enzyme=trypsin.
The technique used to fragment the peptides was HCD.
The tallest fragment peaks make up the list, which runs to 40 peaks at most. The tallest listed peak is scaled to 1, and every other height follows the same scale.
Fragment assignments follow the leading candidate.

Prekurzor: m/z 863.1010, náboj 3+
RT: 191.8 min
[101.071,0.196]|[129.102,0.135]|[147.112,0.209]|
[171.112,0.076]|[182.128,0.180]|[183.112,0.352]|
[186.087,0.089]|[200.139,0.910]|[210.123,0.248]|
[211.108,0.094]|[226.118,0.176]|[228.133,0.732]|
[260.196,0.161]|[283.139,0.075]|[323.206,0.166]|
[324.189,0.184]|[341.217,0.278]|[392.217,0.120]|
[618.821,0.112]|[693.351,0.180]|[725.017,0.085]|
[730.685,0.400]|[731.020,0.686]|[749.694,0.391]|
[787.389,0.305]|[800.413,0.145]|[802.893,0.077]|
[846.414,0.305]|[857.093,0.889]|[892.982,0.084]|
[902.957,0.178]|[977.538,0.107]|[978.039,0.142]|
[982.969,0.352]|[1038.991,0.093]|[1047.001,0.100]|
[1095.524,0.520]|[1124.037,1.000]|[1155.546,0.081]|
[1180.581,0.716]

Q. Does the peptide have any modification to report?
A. Yes, it is modified: carbamidomethylation on C7.

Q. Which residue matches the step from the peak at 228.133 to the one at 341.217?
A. The gap equals 113.084 and corresponds to leucine or isoleucine (L/I), which has a residue mass of 113.084.

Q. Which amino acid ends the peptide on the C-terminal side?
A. Lysine (K).

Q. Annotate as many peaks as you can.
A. y1 at 147.112, y2 at 260.196, y7 at 800.413, y13^2+ at 802.893, y14^2+ at 846.414, y15^2+ at 902.957, y16^2+ at 982.969, y17^2+ at 1047.001, y18^2+ at 1095.524, y19^2+ at 1124.037, y19^3+ at 749.694, y20^2+ at 1180.581, y20^3+ at 787.389, b2 at 228.133, b3 at 341.217, y1-18 at 129.102, b2-18 at 210.123, b2-17 at 211.108, b3-18 at 323.206, b3-17 at 324.189, b20-18^2+ at 1155.546, a1 at 101.071, a2 at 200.139, parent-18^3+ at 857.093, int(LG) at 171.112, int(PQ) at 226.118, int(GPQ) at 283.139

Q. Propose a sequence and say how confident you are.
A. QVLGPQC[Carbamidomethyl]LSYEVERQPGEQEIK (confidence 99%)